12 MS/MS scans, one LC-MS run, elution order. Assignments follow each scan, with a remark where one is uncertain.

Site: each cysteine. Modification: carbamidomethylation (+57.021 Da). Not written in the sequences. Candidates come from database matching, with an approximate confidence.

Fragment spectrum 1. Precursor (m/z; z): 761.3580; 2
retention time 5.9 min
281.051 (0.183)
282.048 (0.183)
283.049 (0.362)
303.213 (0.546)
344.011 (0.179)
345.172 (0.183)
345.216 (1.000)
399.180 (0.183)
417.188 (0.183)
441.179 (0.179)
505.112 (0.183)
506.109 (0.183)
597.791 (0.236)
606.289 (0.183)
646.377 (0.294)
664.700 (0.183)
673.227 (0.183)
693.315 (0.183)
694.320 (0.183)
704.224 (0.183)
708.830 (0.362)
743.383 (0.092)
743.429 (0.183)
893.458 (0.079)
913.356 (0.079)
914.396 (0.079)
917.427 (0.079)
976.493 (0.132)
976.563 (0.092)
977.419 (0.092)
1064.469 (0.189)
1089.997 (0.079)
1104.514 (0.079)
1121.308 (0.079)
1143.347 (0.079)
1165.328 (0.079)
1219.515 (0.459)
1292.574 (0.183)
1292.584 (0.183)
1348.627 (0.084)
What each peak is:
mz,ion
303.213,y(2)
1219.515,b(10)
1064.469,y(8)
345.172,b(3)
1292.574,y(10)
977.419,y(7)
First choice: TKDLSHFCDDKR
Probability: 90%
Elemental formula: C63H100N20O22S | Intensity explained: 21% | Cleavages seen: 5 of 11

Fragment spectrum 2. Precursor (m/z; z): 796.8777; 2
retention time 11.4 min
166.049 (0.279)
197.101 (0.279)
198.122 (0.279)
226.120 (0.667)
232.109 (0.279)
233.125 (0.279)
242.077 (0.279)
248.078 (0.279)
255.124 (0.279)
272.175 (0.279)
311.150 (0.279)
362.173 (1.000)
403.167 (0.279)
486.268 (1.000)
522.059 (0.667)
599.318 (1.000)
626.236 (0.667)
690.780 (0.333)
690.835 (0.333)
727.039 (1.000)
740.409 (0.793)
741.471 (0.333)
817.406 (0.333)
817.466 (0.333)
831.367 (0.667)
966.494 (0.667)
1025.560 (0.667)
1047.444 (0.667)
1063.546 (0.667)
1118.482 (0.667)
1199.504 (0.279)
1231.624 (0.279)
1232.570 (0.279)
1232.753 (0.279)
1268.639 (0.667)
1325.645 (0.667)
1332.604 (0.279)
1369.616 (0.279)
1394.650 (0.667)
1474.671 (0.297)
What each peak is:
mz,ion
362.173,b(3)
486.268,y(4)
1394.650,y(12)
1474.671,y(13)-NH3
1332.604,b(12)
First choice: TPYLATDSEEPQNK
Probability: 90%
Elemental formula: C68H105N17O27 | Intensity explained: 17% | Cleavages seen: 4 of 13

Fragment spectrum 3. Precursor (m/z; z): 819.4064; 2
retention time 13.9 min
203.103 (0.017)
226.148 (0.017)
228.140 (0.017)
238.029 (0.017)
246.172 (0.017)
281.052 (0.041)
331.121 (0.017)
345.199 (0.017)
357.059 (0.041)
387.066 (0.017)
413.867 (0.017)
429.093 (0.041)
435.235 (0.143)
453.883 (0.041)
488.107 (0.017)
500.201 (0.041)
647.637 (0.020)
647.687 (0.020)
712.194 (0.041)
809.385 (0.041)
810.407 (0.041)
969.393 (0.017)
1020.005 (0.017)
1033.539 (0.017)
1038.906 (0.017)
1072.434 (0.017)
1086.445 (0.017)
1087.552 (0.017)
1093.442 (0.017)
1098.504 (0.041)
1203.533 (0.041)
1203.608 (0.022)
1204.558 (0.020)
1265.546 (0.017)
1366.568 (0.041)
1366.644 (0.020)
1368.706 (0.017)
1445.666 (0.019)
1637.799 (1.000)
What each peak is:
mz,ion
1637.799,prec
435.235,y(3)
810.407,prec-H2O^2
1098.504,y(8)
1366.644,b(11)
1445.666,b(12)-H2O
First choice: IAQNLDNYRDYPR
Probability: 90%
Elemental formula: C71H108N22O23 | Intensity explained: 61% | Cleavages seen: 3 of 12

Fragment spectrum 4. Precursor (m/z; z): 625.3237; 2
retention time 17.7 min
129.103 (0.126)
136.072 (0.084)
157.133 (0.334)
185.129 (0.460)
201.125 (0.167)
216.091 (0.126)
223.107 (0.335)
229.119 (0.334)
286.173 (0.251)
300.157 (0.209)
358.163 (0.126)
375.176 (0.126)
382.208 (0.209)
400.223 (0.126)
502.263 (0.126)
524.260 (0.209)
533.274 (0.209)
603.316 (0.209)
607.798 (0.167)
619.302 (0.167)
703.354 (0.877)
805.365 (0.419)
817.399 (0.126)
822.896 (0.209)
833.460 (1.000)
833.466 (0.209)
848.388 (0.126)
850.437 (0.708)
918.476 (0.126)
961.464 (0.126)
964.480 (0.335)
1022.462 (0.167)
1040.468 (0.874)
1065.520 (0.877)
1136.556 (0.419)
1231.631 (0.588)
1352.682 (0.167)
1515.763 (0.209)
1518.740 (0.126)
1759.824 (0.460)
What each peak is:
mz,ion
1065.520,y(10)
703.354,y(7)
850.437,y(8)
185.129,b(2)
1136.556,y(11)
964.480,y(9)
157.133,a(2)
286.173,b(3)
382.208,b(4)-H2O
524.260,y(10)-H2O^2
533.274,y(10)^2
201.125,y(2)-NH3
129.103,y(1)-H2O
400.223,b(4)
First choice: LATNFGDAELAK
Probability: 90%
Elemental formula: C55H88N14O19 | Intensity explained: 43% | Cleavages seen: 5 of 11

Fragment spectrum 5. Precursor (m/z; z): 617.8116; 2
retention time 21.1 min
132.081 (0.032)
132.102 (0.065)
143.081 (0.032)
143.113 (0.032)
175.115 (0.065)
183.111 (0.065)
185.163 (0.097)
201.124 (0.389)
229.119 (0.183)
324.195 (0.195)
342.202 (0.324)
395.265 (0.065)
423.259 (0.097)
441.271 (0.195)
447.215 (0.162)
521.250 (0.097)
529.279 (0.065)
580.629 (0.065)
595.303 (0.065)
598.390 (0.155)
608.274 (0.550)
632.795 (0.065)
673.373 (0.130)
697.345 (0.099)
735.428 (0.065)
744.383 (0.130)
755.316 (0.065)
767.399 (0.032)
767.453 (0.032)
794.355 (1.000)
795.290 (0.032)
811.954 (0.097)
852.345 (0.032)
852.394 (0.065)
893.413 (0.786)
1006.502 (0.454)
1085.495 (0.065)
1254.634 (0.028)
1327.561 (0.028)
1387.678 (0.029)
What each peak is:
mz,ion
794.355,y(6)
893.413,y(7)
608.274,y(5)
1006.502,y(8)
201.124,a(2)
342.202,b(3)
324.195,b(3)-H2O
441.271,b(4)
229.119,b(2)
447.215,y(7)^2
423.259,b(4)-H2O
First choice: EVIVWSDCVK
Probability: 90%
Elemental formula: C55H87N13O17S | Intensity explained: 70% | Cleavages seen: 4 of 9

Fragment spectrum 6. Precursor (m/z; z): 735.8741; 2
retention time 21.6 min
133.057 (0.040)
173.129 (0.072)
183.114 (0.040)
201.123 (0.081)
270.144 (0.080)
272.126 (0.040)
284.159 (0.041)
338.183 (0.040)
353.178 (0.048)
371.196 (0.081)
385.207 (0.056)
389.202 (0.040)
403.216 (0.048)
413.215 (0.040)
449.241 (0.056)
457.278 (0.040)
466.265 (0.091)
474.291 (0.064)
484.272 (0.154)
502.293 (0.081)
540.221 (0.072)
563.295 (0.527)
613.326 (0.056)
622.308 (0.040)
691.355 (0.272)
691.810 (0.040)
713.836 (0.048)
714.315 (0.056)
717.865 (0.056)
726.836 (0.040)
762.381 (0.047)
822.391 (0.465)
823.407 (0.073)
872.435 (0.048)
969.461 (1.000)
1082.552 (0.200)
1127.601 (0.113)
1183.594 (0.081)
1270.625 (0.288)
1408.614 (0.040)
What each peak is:
mz,ion
969.461,y(7)
563.295,y(4)
822.391,y(6)
1270.625,y(10)
691.355,y(5)
1082.552,y(8)
484.272,b(5)-H2O
1183.594,y(9)
502.293,b(5)
201.123,b(2)
371.196,b(4)-H2O
270.144,b(3)-H2O
173.129,a(2)
474.291,a(5)
449.241,int(STLF)
403.216,int(TSTL)
762.381,b(7)-H2O
183.114,b(2)-H2O
338.183,y(2)
389.202,b(4)
First choice: VTSTLFMQPQYR
Probability: 99%
Elemental formula: C66H103N17O19S | Intensity explained: 77% | Cleavages seen: 8 of 11

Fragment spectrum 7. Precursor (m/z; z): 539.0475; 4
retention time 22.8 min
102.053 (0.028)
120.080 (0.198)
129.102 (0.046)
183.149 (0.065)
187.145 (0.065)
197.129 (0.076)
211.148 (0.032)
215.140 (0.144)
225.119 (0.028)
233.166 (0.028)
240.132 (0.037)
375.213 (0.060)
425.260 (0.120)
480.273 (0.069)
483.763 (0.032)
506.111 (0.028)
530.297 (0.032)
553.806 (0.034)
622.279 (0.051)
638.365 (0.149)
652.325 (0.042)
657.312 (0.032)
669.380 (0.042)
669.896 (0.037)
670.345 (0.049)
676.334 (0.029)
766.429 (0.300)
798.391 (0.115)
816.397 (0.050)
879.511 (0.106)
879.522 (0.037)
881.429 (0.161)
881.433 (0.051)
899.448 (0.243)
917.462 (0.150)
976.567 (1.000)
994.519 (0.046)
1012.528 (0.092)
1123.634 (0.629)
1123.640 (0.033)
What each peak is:
mz,ion
976.567,y(8)
766.429,y(6)
899.448,b(8)-H2O
120.080,imm(F)
917.462,b(8)
638.365,y(5)
215.140,a(2)
425.260,y(3)
798.391,b(7)-H2O
879.511,y(7)
1012.528,b(9)-H2O
480.273,y(8)-NH3^2
375.213,y(9)^3
816.397,b(7)
670.345,b(6)-H2O
669.380,y(11)^2
553.806,y(9)-NH3^2
1123.640,y(9)
102.053,a(1)
225.119,b(2)-H2O
First choice: EIEKSTQTIFPLQNVHIR
Probability: 90%
Elemental formula: C96H157N27O29 | Intensity explained: 66% | Cleavages seen: 8 of 17

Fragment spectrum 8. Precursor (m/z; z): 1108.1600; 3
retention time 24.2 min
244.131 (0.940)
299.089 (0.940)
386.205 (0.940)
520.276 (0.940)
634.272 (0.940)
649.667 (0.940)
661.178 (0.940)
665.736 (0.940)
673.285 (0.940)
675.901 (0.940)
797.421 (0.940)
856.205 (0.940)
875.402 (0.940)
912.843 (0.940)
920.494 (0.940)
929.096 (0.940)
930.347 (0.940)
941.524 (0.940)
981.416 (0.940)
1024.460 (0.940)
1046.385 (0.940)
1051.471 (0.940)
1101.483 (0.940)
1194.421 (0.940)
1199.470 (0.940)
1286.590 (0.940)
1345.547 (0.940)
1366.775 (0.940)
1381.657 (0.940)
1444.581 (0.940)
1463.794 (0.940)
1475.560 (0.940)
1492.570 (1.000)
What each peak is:
mz,ion
244.131,y(2)-NH3
520.276,y(5)
673.285,b(12)^2
875.402,y(16)^2
1101.483,b(10)
1345.547,b(12)
1381.657,y(12)
1444.581,b(13)
First choice: AIEADQKDDDEDVEPGVDEVELDEFSATNK
Probability: 60%
Close rivals: something unlisted [40%]

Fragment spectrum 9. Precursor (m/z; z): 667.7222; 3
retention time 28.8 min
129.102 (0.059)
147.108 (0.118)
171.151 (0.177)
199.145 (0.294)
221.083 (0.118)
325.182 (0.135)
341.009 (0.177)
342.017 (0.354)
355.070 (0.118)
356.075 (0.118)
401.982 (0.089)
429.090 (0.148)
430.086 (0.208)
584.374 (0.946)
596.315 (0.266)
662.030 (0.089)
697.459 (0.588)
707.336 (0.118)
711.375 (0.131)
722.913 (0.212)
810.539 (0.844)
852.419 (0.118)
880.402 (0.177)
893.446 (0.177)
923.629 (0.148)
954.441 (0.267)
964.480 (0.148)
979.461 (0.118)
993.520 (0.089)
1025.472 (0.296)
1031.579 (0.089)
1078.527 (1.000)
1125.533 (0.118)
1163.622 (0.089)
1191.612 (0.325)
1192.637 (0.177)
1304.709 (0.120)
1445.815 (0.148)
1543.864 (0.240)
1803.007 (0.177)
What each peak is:
mz,ion
1078.527,b(11)
584.374,y(5)
810.539,y(7)
697.459,y(6)
1191.612,b(12)
199.145,b(2)
596.315,b(12)^2
171.151,a(2)
893.446,b(9)
1803.007,y(17)
923.629,y(8)
964.480,b(10)
1304.709,b(13)
1163.622,a(12)
129.102,y(1)-H2O
First choice: VVVGAHQDSANLLLPNLLK
Probability: 90%
Elemental formula: C90H153N25O26 | Intensity explained: 57% | Cleavages seen: 7 of 18

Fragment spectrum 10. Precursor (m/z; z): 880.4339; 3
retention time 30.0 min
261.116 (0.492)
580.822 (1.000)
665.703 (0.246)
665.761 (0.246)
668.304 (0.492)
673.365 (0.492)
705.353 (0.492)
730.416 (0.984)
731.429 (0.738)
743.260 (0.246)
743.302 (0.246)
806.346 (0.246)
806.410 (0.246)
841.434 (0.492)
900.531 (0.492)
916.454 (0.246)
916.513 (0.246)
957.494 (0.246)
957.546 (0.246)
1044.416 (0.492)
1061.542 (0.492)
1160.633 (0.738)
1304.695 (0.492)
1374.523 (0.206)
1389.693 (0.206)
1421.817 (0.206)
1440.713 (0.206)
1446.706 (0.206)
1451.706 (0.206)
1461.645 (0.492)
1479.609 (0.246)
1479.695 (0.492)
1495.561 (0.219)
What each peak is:
mz,ion
580.822,y(10)^2
730.416,y(6)
1160.633,y(10)
668.304,b(12)^2
900.531,y(8)
1304.695,y(12)
1461.645,b(14)-H2O
First choice: ETGEVNKAYDLDGSPYGIPELMIK
Probability: 60%
Close rivals: something unlisted [40%]

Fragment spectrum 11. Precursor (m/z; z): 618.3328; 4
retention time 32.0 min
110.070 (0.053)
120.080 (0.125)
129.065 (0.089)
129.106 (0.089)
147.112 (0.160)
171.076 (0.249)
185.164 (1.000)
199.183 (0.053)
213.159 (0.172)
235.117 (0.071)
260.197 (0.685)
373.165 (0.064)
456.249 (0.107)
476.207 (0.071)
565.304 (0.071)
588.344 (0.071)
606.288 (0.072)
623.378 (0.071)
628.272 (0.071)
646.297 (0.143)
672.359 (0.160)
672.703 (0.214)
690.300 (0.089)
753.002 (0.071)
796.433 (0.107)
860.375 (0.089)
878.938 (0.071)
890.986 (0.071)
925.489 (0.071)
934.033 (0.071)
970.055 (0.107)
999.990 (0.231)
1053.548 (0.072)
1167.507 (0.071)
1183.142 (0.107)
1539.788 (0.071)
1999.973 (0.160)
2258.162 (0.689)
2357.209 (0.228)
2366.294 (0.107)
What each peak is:
mz,ion
185.164,a(2)
2258.162,y(20)
260.197,y(2)
2357.209,y(21)
213.159,b(2)
147.112,y(1)
672.359,y(17)^3
456.249,b(5)
796.433,y(7)
129.065,int(GA)
1053.548,y(9)
588.344,y(5)
890.986,y(15)^2
925.489,y(8)
1539.788,y(13)
110.070,imm(H)
First choice: IVGADPHKLLEMIQEHANVDLK
Probability: 99%
Elemental formula: C109H180N30O33S | Intensity explained: 60% | Cleavages seen: 11 of 21

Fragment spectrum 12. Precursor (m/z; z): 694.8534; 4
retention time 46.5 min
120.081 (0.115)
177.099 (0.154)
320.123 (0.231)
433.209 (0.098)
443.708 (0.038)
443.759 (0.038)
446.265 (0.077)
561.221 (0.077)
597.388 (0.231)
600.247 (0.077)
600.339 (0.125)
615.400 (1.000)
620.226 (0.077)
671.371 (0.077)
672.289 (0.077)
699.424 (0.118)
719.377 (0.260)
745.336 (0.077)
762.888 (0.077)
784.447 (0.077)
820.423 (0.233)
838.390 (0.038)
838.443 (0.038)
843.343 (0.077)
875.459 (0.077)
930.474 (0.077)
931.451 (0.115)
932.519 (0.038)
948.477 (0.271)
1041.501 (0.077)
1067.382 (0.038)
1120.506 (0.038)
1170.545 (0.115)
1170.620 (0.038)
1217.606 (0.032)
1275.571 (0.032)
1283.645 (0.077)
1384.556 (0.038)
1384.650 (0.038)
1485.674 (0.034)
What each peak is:
mz,ion
948.477,y(8)
719.377,y(6)
820.423,y(7)
320.123,b(3)
120.081,imm(F)
931.451,y(8)-NH3
433.209,b(4)
446.265,y(4)
600.247,int(PECVN)
930.474,y(8)-H2O
1275.571,b(11)
First choice: GFDLPECVNKDVVELLQTCLDALK
Probability: 90%
Elemental formula: C121H198N30O40S2 | Intensity explained: 34% | Cleavages seen: 7 of 23

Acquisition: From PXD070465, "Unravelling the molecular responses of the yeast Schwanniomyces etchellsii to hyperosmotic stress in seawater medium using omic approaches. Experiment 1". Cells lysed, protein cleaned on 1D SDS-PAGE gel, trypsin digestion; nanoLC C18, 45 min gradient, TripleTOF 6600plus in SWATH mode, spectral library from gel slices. Recorded for this sample: organism: Schwanniomyces etchellsii; strain: CECT 11406; material: yeast cells. The digest was prepared with trypsin. The instrument used was TripleTOF 6600+.